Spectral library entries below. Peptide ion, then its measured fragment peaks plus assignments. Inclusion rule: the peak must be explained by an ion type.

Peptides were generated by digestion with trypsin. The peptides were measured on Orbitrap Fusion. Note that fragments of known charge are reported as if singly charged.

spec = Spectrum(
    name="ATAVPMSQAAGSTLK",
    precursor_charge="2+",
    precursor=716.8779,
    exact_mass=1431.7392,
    x=[129.065, 129.102, 145.097, 147.113, 155.081, 173.092, 201.105, 226.119, 229.100, 244.129, 315.203, 343.196, 505.295, 576.332, 647.364, 862.459, 993.485, 1072.535, 1090.554],
    abundance=[3, 7, 4, 7, 20, 8, 7, 89, 4, 23, 20, 8, 7, 5, 4, 14, 3, 3, 100],
    assignment=["internal AG", "y1-H2O", "a2", "y1", "b2-H2O", "b2", "internal PM-CO", "b3-H2O", "internal PM", "b3", "a4", "b4", "y5", "y6", "y7", "y9", "y10", "y11-H2O", "y11"]
)
Reliability: secure

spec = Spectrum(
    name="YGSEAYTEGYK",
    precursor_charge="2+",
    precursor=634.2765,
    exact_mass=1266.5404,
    x=[129.102, 130.086, 136.076, 147.113, 221.093, 760.339, 831.382, 1047.457, 1104.488],
    abundance=[18, 10, 100, 11, 19, 8, 8, 9, 6],
    assignment=["y1-H2O", "y1-NH3", "imm. Y", "y1", "b2", "y6", "y7", "y9", "y10"]
)
Reliability: secure